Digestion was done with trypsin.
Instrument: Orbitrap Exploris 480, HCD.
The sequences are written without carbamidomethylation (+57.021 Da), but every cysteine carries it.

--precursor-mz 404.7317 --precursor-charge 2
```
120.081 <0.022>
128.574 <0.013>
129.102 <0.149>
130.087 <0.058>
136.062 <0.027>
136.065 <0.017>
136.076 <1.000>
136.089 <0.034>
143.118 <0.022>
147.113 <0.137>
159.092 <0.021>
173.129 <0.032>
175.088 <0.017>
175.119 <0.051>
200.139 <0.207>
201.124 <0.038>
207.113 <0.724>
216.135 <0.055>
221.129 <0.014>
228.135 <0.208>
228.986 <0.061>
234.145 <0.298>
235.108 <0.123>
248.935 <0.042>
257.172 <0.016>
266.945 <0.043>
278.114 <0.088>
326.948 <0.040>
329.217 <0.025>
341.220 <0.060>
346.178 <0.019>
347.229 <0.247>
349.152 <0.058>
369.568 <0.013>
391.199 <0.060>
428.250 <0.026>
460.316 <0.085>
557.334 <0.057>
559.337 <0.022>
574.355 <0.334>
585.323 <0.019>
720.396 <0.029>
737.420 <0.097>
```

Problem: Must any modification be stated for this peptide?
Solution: None to report.

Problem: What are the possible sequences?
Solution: AYNILSK
ID confidence: 99%

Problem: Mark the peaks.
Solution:
m/z 129.102: y(1)-H2O
m/z 130.087: y(1)-NH3
m/z 136.076: Imm-Y
m/z 147.113: y(1)
m/z 173.129: internal-LS-CO
m/z 200.139: internal-NI-CO
m/z 201.124: internal-LS
m/z 207.113: a(2)
m/z 216.135: y(2)-H2O
m/z 228.135: internal-NI
m/z 234.145: y(2)
m/z 235.108: b(2)
m/z 278.114: internal-YN
m/z 329.217: y(3)-H2O
m/z 341.220: internal-NIL
m/z 347.229: y(3)
m/z 349.152: b(3)
m/z 391.199: internal-YNI
m/z 428.250: internal-NILS
m/z 460.316: y(4)
m/z 557.334: y(5)-NH3
m/z 574.355: y(5)
m/z 720.396: y(6)-NH3
m/z 737.420: y(6)

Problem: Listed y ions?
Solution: y1, y2, y3, y4, y5 and y6.

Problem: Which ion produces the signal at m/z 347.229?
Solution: You are looking at y(3) at m/z 347.229, which corresponds to the last 3 residues (LSK), charge 1+.